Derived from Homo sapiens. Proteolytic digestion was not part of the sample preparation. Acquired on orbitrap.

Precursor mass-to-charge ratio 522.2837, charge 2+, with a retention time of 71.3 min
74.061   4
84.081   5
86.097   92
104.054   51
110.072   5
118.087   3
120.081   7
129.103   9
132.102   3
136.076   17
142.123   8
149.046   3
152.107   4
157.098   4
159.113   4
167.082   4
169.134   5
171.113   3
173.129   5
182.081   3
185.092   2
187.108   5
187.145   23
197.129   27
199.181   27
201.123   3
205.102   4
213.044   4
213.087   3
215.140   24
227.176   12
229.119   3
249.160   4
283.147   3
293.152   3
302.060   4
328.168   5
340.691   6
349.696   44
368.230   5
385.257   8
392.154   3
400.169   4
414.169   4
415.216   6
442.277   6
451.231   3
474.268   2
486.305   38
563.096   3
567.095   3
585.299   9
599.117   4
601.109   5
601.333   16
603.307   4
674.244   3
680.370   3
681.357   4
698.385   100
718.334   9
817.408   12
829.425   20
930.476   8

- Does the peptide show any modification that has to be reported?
  The answer is no.

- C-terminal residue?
  Leucine or isoleucine, L/I.

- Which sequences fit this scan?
  #1 LTMPDTPRL (confidence 0.99)

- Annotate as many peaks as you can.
  132.102 y1
385.257 y3
486.305 y4
601.333 y5
698.385 y6
349.696 y6²⁺
829.425 y7
415.216 y7²⁺
930.476 y8
215.140 b2
368.230 y3-NH3
680.370 y6-H2O
681.357 y6-NH3
340.691 y6-H2O²⁺
197.129 b2-H2O
328.168 b3-H2O
187.145 a2
185.092 int PD-CO
213.087 int PD
74.061 Imm-T
86.097 Imm-L/I
104.054 Imm-M

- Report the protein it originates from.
  SLAM family member 7 (SLAMF7, Q9NQ25), residues 320 to 328.

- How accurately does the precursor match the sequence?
  The computed m/z is 522.2813; the error is therefore +4.5 ppm.